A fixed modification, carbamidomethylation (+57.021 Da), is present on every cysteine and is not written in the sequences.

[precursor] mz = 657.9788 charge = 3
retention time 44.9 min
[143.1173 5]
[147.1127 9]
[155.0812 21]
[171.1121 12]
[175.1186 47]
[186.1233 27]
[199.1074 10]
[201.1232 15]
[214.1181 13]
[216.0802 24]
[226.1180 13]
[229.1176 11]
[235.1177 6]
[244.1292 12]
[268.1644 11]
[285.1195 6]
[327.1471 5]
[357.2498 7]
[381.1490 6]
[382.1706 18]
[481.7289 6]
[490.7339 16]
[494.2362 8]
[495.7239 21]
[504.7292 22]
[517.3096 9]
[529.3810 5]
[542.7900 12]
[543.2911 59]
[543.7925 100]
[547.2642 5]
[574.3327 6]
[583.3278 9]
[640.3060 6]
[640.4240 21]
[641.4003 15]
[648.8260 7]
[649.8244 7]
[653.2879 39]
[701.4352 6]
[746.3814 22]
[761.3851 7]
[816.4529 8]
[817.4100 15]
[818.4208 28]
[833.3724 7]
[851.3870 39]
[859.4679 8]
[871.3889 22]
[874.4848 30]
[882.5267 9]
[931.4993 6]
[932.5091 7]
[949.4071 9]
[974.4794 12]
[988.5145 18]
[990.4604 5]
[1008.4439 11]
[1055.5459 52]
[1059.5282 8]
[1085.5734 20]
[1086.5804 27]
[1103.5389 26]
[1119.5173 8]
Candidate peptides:
1. EGGHIVYDHLPTPSSPHE [90%]
Elemental formula: C87H126N24O29
Calculated mass: 1970.9123 Da
Bond coverage: 8 of 17
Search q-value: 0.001
Protein: Arginase-2, mitochondrial (Arg2, O08691)
Taxon: Mus musculus
Measured neutral mass: 1970.915 Da
Stretches of unproven order: E1-H4, V6-D8, P11-T12, P13-S15, H17-E18
Fragment assignments:
[143.1173 5] (unassigned)
[147.1127 9] (unassigned)
[155.0812 21] (unassigned)
[171.1121 12] (unassigned)
[175.1186 47] (unassigned)
[186.1233 27] (unassigned)
[199.1074 10] (unassigned)
[201.1232 15] (unassigned)
[214.1181 13] (unassigned)
[216.0802 24] (unassigned)
[226.1180 13] (unassigned)
[229.1176 11] (unassigned)
[235.1177 6] (unassigned)
[244.1292 12] (unassigned)
[268.1644 11] (unassigned)
[285.1195 6] (y2)
[327.1471 5] (y6++)
[357.2498 7] (unassigned)
[381.1490 6] (b4)
[382.1706 18] (y3)
[481.7289 6] (unassigned)
[490.7339 16] (unassigned)
[494.2362 8] (b5)
[495.7239 21] (b9-H2O++)
[504.7292 22] (b9++)
[517.3096 9] (unassigned)
[529.3810 5] (unassigned)
[542.7900 12] (unassigned)
[543.2911 59] (unassigned)
[543.7925 100] (unassigned)
[547.2642 5] (unassigned)
[574.3327 6] (unassigned)
[583.3278 9] (unassigned)
[640.3060 6] (unassigned)
[640.4240 21] (unassigned)
[641.4003 15] (unassigned)
[648.8260 7] (unassigned)
[649.8244 7] (unassigned)
[653.2879 39] (y6)
[701.4352 6] (unassigned)
[746.3814 22] (unassigned)
[761.3851 7] (unassigned)
[816.4529 8] (unassigned)
[817.4100 15] (unassigned)
[818.4208 28] (unassigned)
[833.3724 7] (y8-H2O)
[851.3870 39] (y8)
[859.4679 8] (unassigned)
[871.3889 22] (b8)
[874.4848 30] (unassigned)
[882.5267 9] (unassigned)
[931.4993 6] (unassigned)
[932.5091 7] (unassigned)
[949.4071 9] (unassigned)
[974.4794 12] (unassigned)
[988.5145 18] (unassigned)
[990.4604 5] (unassigned)
[1008.4439 11] (b9)
[1055.5459 52] (unassigned)
[1059.5282 8] (unassigned)
[1085.5734 20] (unassigned)
[1086.5804 27] (unassigned)
[1103.5389 26] (b10-H2O)
[1119.5173 8] (unassigned)

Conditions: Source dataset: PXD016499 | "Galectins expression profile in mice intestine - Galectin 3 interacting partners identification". The sample derives from Mus musculus. Sample details: strain: C57BL/6; material: jejunum enterocytes. Digestion protease: trypsin. Fragmentation = HCD.